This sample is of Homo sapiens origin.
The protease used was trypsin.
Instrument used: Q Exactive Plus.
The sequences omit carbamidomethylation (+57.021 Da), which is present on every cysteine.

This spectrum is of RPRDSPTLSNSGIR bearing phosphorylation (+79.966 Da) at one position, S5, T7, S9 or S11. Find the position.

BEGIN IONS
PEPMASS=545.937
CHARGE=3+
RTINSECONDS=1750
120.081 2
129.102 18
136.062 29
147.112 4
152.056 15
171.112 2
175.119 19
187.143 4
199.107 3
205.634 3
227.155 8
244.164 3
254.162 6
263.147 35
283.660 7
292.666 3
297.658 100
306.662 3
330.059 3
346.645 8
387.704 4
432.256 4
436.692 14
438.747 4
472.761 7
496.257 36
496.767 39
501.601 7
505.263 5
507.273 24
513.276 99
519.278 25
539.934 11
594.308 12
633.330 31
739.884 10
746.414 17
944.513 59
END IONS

Compatible with b5++ at 346.645, y9++ at 472.761 and y9+ at 944.513: S5. Not compatible: T7. Checked against y6+ at 633.330, y7+ at 746.414 and y9+ at 944.513: S5 fits, no fit for S9. S5, not S11, is consistent with y6+ at 633.330, y7+ at 746.414 and y9+ at 944.513. The site turns out to be S5: RPRDS(ph)PTLSNSGIR.

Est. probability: 99%
Marked peaks:
internal GI 171.11
y1+ 175.12
internal PT 199.11
b3++ 205.63
b2+ 254.16
b4++ 263.15
b5-H3PO4++ 297.66
b5++ 346.65
y4+ 432.26
b7-H2O++ 436.69
y9++ 472.76
b9-H3PO4++ 496.77
b4-H2O+ 507.27
precursor-H3PO4+++ 513.28
precursor-H2O+++ 539.93
b5-H3PO4+ 594.31
y6+ 633.33
y7+ 746.41
y9+ 944.51